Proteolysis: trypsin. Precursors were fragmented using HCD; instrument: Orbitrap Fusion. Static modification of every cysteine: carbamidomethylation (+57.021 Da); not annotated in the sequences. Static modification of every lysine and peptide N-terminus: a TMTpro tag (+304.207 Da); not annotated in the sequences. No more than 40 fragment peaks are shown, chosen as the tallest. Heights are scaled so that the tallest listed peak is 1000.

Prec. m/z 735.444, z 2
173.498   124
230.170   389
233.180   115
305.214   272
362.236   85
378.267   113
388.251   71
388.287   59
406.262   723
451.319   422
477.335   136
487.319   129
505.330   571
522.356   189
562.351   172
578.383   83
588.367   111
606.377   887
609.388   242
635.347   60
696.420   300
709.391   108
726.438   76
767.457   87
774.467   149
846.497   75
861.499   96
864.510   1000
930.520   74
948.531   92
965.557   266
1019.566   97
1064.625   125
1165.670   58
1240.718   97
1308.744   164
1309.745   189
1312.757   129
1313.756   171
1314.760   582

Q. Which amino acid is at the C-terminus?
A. K = lysine.

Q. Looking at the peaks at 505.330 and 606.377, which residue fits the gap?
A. The interval measures 101.047 and matches threonine (T), residue mass 101.048.

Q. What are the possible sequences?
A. TVTPASSAK - firm, 99%

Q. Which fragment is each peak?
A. 451.319 y1; 522.356 y2; 609.388 y3; 696.420 y4; 767.457 y5; 864.510 y6; 965.557 y7; 1064.625 y8; 406.262 b1; 505.330 b2; 606.377 b3; 774.467 b5; 861.499 b6; 948.531 b7; 1019.566 b8; 846.497 y6-H2O; 487.319 b2-H2O; 588.367 b3-H2O; 930.520 b7-H2O; 378.267 a1; 477.335 a2; 578.383 a3; 726.438 precursor-H2O^2; 305.214 cleaved tag

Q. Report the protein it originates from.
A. Dihydropyrimidinase-related protein 2 (Dpysl2, P47942), residues 512 to 520.